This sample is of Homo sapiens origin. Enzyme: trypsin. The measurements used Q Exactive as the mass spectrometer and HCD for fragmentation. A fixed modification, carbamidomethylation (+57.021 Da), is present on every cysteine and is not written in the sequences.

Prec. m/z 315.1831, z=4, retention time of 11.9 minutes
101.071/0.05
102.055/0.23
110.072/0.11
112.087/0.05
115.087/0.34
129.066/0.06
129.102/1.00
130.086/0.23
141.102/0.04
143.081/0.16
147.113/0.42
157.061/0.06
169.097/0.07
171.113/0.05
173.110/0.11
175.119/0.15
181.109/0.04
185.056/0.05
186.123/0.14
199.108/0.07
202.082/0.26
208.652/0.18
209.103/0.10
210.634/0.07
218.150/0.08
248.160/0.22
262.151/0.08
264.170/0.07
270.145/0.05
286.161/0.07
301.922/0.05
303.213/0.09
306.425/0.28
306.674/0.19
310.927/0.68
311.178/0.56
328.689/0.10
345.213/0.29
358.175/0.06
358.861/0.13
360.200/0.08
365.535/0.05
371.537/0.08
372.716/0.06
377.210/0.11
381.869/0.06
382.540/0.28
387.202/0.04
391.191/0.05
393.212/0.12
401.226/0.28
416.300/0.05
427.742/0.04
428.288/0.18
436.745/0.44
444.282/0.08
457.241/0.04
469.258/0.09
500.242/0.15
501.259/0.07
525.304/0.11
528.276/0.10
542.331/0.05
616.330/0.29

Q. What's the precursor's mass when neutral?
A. In daltons, 1256.703, from (m/z − 1.00728) × 4.

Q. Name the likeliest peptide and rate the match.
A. KKPTEEEIRK (prob. 95%)

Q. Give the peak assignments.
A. 102.055 (imm E); 112.087 (imm R-NH3); 129.102 (b2 2+); 130.086 (y1-NH3); 147.113 (y1); 208.652 (y3 2+); 264.170 (y4-H2O 2+); 303.213 (y2); 310.927 (precursor-NH3 4+); 311.178 (precursor-NH3 4+ isotope); 328.689 (y5-H2O 2+); 377.210 (y9 3+); 393.212 (y6-H2O 2+); 416.300 (y3); 469.258 (b8-H2O 2+); 501.259 (y8 2+); 528.276 (internal EEIR)

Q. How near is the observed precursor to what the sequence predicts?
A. That is an error of -4.4 ppm, since the calculated m/z is 315.1845.